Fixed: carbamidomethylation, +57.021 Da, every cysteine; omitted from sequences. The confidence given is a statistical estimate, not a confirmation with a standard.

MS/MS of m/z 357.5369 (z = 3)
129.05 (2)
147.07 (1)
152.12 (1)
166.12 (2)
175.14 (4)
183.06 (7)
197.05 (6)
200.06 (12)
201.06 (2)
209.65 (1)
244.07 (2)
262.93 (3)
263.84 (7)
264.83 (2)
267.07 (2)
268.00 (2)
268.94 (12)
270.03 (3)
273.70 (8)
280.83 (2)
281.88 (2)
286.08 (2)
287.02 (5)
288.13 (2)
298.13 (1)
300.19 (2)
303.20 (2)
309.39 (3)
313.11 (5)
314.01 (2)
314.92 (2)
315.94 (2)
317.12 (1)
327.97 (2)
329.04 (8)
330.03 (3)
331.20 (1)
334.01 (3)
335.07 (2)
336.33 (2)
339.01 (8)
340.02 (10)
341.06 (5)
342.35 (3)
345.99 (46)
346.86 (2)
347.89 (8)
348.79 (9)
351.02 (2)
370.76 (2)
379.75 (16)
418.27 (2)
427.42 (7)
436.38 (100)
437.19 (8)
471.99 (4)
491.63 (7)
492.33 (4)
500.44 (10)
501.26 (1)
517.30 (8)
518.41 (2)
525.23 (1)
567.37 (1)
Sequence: AQLPDKDRK
How sure: near certain, 99%
Chemical formula: C45H79N15O15; Calculated mass: 1069.5880 Da; Precursor mass error: +0.8 ppm; Bonds covered: 4 of 8; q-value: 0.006; Protein: Acetyl-CoA carboxylase 2 (Acacb, E9Q4Z2); Location: 2255-2263; Protein's organism: Mus musculus; Measured neutral mass: 1069.589 Da; Order not shown by the fragments: P4-D5, K6-K9
Assigned peaks: 200.06 [b2] | 273.70 [y4++] | 313.11 [b3] | 379.75 [y6++] | 436.38 [y7++] | 500.44 [y8++]

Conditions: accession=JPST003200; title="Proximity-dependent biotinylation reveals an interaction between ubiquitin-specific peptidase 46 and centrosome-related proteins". organism=Mus musculus. The sample: strain: Neuro2a; material: cells; treatment: biotin; extract: streptavidin pull-down, SDS-PAGE gel slice, in-gel trypsin digest; method: nanoLC C18, LTQ-Orbitrap Velos Pro, data-dependent CID. Digestion was done with trypsin. Fragment masses are of low resolution, good to about 0.5 m/z.